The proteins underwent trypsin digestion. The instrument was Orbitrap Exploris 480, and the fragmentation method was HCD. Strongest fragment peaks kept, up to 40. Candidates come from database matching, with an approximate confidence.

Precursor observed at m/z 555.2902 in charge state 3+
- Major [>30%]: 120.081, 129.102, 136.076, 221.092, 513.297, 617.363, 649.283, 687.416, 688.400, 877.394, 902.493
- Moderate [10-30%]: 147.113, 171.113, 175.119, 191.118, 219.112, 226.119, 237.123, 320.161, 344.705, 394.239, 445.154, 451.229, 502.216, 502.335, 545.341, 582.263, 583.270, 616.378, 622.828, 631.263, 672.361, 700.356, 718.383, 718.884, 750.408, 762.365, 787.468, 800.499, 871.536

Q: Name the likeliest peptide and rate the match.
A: DKEEFLDVADNLKK (firm)

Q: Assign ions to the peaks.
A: 147.11 = y1 | 502.34 = y4 | 617.36 = y5 | 688.40 = y6 | 344.71 = y6²⁺ | 787.47 = y7 | 394.24 = y7²⁺ | 902.49 = y8 | 502.22 = b4 | 649.28 = b5 | 762.37 = b6 | 877.39 = b7 | 129.10 = y1-H2O | 226.12 = b2-H2O | 171.11 = int. VA | 120.08 = immonium F
Another precursor seems to contribute: YGVVDEEALAAAKAAGK, charge 3, m/z 554.96; its peaks: 221.09 = b2 | 320.16 = b3 | 545.34 = y6 | 616.38 = y7 | 687.42 = y8 | 800.50 = y9 | 871.54 = y10